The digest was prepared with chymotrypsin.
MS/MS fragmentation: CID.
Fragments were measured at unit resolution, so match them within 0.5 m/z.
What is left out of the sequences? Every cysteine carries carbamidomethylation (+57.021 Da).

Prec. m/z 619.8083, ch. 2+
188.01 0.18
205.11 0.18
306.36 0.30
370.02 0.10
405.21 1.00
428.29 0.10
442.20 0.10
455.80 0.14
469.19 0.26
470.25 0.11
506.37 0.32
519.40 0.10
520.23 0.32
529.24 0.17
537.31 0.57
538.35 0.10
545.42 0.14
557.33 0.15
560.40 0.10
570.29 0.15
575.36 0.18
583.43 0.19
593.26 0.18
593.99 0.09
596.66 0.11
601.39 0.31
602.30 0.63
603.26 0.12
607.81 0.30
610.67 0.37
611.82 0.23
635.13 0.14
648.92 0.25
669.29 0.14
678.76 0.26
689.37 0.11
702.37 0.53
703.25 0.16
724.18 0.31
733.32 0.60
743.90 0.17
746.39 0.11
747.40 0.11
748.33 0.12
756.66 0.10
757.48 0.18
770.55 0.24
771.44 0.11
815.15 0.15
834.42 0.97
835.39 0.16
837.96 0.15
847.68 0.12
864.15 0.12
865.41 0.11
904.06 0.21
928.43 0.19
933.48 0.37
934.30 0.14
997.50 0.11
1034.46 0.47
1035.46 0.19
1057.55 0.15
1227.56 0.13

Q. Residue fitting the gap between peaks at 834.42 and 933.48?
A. Observed difference: 99.06. Matching residue: valine (V). Residue mass: 99.07.

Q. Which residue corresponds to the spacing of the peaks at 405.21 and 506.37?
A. The observed gap, 101.16, agrees with the residue mass of threonine (T), 101.05.

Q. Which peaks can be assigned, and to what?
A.
205.11,y1
405.21,y3
506.37,y4
537.31,b4
538.35,b4 isotope
610.67,precursor-H2O++
702.37,y6
703.25,y6 isotope
733.32,b6
834.42,b7
835.39,b7 isotope
928.43,y8
933.48,b8
934.30,b8 isotope
1034.46,b9
1035.46,b9 isotope
1057.55,y9-H2O

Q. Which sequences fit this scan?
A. YFPEPVTVTW
Certainty: almost certain
Other possibilities: -

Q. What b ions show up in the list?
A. b4, b6, b7, b8 and b9.

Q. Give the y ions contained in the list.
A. y1, y3, y4, y6 and y8.

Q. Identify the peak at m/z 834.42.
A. The peak at m/z 834.42 is b7: the first 7 residues (YFPEPVT), charge 1+.